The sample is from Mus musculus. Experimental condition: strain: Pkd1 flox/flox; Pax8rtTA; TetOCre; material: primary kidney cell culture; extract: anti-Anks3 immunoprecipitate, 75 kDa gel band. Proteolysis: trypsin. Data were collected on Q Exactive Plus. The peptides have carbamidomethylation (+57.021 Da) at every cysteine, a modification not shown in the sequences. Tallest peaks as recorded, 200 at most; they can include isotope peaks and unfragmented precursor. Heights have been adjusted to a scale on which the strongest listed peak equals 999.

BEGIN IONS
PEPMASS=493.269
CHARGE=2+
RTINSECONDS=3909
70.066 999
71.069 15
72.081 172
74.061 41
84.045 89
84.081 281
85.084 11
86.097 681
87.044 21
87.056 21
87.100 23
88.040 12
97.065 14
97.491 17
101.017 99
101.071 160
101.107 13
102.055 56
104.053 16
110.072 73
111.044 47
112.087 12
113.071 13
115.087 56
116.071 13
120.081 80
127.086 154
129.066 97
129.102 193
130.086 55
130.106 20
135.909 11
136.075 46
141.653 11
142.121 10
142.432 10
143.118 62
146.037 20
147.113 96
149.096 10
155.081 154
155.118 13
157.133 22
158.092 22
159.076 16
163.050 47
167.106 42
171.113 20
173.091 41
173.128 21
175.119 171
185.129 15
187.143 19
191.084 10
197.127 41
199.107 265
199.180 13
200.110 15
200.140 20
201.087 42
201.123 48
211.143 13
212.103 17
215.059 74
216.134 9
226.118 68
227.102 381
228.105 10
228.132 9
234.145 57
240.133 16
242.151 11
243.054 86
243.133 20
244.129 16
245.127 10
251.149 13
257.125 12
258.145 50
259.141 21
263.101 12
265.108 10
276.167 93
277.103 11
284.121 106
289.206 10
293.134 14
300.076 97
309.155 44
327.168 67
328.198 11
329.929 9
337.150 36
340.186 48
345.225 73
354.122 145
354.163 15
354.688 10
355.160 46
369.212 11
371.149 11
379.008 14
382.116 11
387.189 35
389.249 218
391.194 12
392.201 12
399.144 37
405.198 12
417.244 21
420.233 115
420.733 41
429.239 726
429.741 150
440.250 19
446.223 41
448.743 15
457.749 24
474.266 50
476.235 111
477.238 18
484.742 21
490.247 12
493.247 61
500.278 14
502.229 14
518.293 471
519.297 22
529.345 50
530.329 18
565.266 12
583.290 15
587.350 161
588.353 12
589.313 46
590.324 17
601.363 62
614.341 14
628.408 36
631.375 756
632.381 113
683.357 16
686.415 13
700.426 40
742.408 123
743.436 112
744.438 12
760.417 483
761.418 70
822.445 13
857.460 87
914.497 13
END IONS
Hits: {"AGPELELTR": "secure"}
Elemental formula: C42H72N12O15
Monoisotopic mass: 984.5240 Da
Bond coverage: 8 of 8
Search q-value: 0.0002
Observed mass: 984.523 Da
Residues whose order the peaks leave open: none
Peak annotations:
imm(P)	70.066
imm(P) M+1	71.069
imm(T)	74.061
imm(E-H2O)	84.045
imm(L/I)	86.097
imm(L/I) M+1	87.100
a2	101.071
imm(E)	102.055
imm(R-NH3)	112.087
int. GP-CO	127.086
b2	129.066
int. GP	155.081
y1-NH3	158.092
y1	175.119
int. PE-CO	199.107
int. PE-CO M+1	200.110
b3	226.118
int. PE	227.102
int. PE M+1	228.105
int. EL	243.133
y2-NH3	259.141
y2	276.167
int. GPE	284.121
b4-H2O	337.150
int. PEL	340.186
b4	355.160
y3	389.249
y7-H2O++	420.233
y7-H2O++ M+1	420.733
y7++	429.239
y7++ M+1	429.741
y8-H2O++	448.743
y8++	457.749
y4-H2O	500.278
y4	518.293
y4 M+1	519.297
y5	631.375
y5 M+1	632.381
int. PELELT	683.357
y6-H2O	742.408
y6	760.417
y6 M+1	761.418
y8	914.497